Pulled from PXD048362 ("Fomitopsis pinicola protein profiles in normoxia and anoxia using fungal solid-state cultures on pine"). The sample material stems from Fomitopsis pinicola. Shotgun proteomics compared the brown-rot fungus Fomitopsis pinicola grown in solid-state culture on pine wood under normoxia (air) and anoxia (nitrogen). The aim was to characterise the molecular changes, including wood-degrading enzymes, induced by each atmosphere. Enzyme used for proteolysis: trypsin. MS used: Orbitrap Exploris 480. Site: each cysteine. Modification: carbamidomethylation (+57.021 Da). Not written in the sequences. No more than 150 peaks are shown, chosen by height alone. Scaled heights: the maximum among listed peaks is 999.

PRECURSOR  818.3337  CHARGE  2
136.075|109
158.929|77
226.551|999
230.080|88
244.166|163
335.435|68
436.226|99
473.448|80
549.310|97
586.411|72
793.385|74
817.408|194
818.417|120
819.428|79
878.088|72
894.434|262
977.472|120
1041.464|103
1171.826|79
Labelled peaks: Y immonium 136.075, y4 436.226, y5 549.310, y7 793.385, y8 894.434, y9-CH4SO 977.472, y9 1041.464
Interpretation: DSNDYM(ox)TDELGFGR (0.90)
Chemical formula: C67H98N18O28S | Calculated mass: 1634.6519 Da | Precursor error: +0.6 ppm | Matched intensity: 29% | Bonds covered: 5 of 13 | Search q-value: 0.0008 | Protein: Uncharacterized protein (FOMPIDRAFT_1022985, S8EC81) | Position in protein: 36-49